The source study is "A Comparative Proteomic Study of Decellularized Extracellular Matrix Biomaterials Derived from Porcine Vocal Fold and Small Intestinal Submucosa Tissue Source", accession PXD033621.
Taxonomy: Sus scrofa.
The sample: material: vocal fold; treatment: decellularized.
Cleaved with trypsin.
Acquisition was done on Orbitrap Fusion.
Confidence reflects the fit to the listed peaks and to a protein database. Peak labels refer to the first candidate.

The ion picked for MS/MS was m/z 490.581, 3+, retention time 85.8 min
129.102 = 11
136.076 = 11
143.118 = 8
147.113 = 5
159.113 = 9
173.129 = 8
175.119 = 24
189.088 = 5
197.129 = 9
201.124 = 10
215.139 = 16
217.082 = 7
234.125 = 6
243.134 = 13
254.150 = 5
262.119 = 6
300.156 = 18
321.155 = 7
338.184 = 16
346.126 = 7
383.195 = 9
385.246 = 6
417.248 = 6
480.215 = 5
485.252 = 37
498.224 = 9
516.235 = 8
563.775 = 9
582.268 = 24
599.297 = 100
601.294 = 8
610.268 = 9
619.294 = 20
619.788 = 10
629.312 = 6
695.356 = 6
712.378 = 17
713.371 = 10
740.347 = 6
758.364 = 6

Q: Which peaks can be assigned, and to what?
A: y1+ +R = 175.119, y2+ +Y = 338.184, y3+ +F = 485.252, y4+ +N = 599.297, y5+ +I = 712.378, b2+ +LE = 243.134, b3+ +G = 300.156, b6+ +LTD = 629.312, b7+ +E = 758.364, y2-NH3+ = 321.155, y4-NH3+ = 582.268, y5-NH3+ = 695.356, b7-H2O+ = 740.347, a2+ = 215.139, int(TD-CO) = 189.088, int(TD) = 217.082, int(NF-CO) = 234.125, int(NF) = 262.119, int(TDE) = 346.126, Imm-Y = 136.076

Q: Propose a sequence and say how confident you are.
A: LEGLTDEINFYR (very strong, 99%)

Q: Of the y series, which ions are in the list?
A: y1, y2, y3, y4 and y5.